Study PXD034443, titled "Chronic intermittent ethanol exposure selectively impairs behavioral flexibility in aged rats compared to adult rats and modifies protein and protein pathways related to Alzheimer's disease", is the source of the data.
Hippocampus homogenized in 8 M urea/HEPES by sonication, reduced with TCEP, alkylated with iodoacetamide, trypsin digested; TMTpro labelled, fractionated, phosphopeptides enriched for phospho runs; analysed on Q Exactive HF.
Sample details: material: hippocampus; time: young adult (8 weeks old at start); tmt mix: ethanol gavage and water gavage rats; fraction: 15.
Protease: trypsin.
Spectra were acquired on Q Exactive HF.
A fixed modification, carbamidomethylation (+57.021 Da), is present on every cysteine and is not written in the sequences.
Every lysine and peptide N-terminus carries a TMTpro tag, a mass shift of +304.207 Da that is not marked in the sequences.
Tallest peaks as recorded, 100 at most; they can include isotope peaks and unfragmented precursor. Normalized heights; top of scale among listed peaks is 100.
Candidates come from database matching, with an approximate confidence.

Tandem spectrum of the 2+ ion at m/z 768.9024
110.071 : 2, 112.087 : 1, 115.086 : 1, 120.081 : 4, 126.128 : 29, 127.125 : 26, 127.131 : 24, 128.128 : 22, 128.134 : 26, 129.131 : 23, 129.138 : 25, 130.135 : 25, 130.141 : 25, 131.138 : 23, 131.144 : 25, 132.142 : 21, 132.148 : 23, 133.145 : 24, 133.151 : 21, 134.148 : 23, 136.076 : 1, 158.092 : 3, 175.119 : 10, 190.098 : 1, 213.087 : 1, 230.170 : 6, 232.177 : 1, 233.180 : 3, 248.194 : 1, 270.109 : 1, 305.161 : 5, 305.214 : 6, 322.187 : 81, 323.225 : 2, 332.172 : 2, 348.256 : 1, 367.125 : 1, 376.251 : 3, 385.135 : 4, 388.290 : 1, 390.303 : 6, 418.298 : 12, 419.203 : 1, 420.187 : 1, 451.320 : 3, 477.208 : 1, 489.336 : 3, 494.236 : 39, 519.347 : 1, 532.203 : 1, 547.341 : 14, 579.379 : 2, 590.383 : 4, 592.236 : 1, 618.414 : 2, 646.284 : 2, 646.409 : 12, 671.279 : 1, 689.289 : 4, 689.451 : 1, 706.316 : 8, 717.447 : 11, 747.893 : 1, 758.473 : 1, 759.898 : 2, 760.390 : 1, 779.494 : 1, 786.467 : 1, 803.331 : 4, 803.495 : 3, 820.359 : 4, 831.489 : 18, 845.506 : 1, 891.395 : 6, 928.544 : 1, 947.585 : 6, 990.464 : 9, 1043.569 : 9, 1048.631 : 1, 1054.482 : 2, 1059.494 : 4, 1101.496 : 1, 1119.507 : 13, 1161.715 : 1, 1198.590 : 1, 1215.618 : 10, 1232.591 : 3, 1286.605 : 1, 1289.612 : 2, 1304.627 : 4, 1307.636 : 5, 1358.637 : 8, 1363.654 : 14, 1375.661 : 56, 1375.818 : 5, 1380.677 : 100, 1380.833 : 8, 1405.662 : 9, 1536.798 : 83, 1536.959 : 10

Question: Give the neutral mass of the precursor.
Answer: The expression (m/z − 1.00728) × 2 evaluates to 1535.790 Da.

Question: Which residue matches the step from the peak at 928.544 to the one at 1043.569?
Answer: Delta = 115.025; match: aspartate (D) (residue mass 115.027).

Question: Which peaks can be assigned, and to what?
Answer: {"175.119": "y1 +R", "322.187": "y2 +F", "494.236": "y4 +GD", "706.316": "y6 +PD", "820.359": "y7 +N", "891.395": "y8 +A", "990.464": "y9 +V", "1119.507": "y10 +E", "418.298": "b1 +I", "547.341": "b2 +E", "646.409": "b3 +V", "717.447": "b4 +A", "831.489": "b5 +N", "928.544": "b6 +P", "1043.569": "b7 +D", "1215.618": "b9 +GD", "158.092": "y1-NH3", "305.161": "y2-NH3", "419.203": "y3-H2O", "420.187": "y3-NH3", "477.208": "y4-NH3", "592.236": "y5-NH3", "689.289": "y6-NH3", "803.331": "y7-NH3", "1101.496": "y10-H2O", "1198.590": "b9-NH3", "390.303": "a1", "519.347": "a2", "618.414": "a3", "689.451": "a4", "803.495": "a5", "759.898": "prec-H2O++", "760.390": "prec-NH3++", "1536.798": "prec", "213.087": "int. PD", "270.109": "int. PDG", "385.135": "int. PDGD", "532.203": "int. PDGDF", "112.087": "R-NH3 immonium", "120.081": "F immonium", "305.214": "whole tag", "126.128": "reporter ion", "127.125": "reporter ion", "127.131": "reporter ion", "128.128": "reporter ion", "128.134": "reporter ion", "129.131": "reporter ion", "129.138": "reporter ion", "130.135": "reporter ion", "130.141": "reporter ion", "131.138": "reporter ion", "131.144": "reporter ion", "132.142": "reporter ion", "132.148": "reporter ion", "133.145": "reporter ion", "133.151": "reporter ion", "134.148": "reporter ion"}

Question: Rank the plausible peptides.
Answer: IEVANPDGDFR, 99%

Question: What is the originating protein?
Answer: Sortilin-related receptor (Sorl1, P0DSP1), residues 856 to 866.

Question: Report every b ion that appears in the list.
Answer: b1, b2, b3, b4, b5, b6, b7 and b9.